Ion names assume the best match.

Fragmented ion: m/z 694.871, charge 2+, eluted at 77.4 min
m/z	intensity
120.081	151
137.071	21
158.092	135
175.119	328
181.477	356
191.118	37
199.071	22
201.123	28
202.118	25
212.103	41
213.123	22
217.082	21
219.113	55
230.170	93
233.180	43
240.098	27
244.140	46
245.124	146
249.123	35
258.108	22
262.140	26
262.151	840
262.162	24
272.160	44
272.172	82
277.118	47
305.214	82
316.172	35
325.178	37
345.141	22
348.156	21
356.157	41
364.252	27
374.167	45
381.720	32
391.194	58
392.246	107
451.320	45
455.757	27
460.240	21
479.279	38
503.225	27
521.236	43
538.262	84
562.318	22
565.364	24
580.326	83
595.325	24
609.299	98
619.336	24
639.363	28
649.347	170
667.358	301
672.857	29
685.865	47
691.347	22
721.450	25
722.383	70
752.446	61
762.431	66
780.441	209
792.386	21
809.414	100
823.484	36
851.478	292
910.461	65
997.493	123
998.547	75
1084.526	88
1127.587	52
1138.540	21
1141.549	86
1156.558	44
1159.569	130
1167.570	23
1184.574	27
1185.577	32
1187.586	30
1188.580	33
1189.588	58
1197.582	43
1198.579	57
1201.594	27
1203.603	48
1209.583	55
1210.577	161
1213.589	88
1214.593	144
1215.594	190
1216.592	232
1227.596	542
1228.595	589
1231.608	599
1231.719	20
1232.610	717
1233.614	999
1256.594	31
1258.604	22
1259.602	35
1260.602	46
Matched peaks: immonium F 120.081 | y1-NH3 158.092 | y1 175.119 | y2-H2O 244.140 | y2-NH3 245.124 | y2 262.151 | int SLA 272.160 | tag ion 305.214 | int AFE 348.156 | a1 364.252 | y3-NH3 374.167 | y3 391.194 | b1 392.246 | b2 479.279 | y4-NH3 521.236 | y4 538.262 | b3-H2O 562.318 | b3 580.326 | y5 609.299 | a4 639.363 | b4-H2O 649.347 | b4 667.358 | p-H2O²⁺ 685.865 | y6 722.383 | a5 752.446 | b5-H2O 762.431 | b5 780.441 | y7-NH3 792.386 | y7 809.414 | a6 823.484 | b6 851.478 | y8 910.461 | y9 997.493 | b7 998.547 | b8 1127.587
Interpretation: (+304.21)-SSTSLAFESR
Confidence in the match: 99%
Other candidates: -
Modifications: a TMTpro tag on the N-terminus | Chemical formula: C53[13C]7H98N14[15N]2O21 | Calculated monoisotopic mass: 1387.7268 Da | Bonds covered: 9 of 9 | Neutral mass: 1387.727 Da

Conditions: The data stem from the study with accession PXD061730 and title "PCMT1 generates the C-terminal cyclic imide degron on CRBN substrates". Species listed for the study: Homo sapiens and Mus musculus. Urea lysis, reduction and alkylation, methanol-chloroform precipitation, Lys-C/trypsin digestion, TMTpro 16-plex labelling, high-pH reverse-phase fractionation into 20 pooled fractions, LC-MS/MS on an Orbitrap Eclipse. Experimental condition: run type: fraction series; material: hippocampus; tmt channels: wild type and Crbn knockout mice (4 each); fraction: 4. The protease here was trypsin. Instrument = Orbitrap Eclipse; fragmentation = HCD.